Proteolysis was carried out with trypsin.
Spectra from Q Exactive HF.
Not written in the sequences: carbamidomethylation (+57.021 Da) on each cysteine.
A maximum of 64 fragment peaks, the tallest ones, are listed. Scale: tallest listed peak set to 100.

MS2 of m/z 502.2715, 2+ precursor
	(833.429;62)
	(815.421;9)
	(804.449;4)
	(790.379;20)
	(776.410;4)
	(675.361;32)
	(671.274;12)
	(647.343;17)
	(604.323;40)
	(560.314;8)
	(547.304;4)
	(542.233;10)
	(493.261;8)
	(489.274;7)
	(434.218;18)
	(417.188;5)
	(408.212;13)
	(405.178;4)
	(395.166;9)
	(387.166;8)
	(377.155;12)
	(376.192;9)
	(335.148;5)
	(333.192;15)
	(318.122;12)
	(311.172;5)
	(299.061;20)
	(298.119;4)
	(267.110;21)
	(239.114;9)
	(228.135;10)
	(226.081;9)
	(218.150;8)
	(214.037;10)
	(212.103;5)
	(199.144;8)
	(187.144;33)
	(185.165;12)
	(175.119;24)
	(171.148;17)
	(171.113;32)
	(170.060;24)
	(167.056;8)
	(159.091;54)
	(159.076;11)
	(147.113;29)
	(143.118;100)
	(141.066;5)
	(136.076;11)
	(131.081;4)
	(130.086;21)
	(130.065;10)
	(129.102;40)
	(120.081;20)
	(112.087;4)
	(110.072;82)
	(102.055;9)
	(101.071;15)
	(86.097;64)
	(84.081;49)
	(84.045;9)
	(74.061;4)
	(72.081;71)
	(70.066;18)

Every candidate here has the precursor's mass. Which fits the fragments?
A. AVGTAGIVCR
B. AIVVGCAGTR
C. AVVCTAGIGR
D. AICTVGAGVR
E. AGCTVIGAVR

Option: A; peptide: AVGTAGIVCR. Looking at matched b and y ions, we get 10 for A, 2 for B, 3 for C, 1 for D and 1 for E.

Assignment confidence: 0.99
Interpreted peaks: 143.118 -> a2, 72.081 -> Imm-V, 86.097 -> Imm-L/I, 833.429 -> y8, 604.323 -> y5, 171.113 -> b2, 675.361 -> y6, 175.119 -> y1, 434.218 -> y3, 408.212 -> y8-H2O²⁺, 318.122 -> y2-NH3, 159.076 -> internal-GT, 228.135 -> b3, 815.421 -> y8-H2O, 493.261 -> prec-H2O²⁺, 141.066 -> internal-GT-H2O, 335.148 -> y2, 417.188 -> y3-NH3, 311.172 -> b4-H2O, 112.087 -> Imm-R-NH3, 776.410 -> y7, 547.304 -> y4, 131.081 -> internal-GT-CO, 74.061 -> Imm-T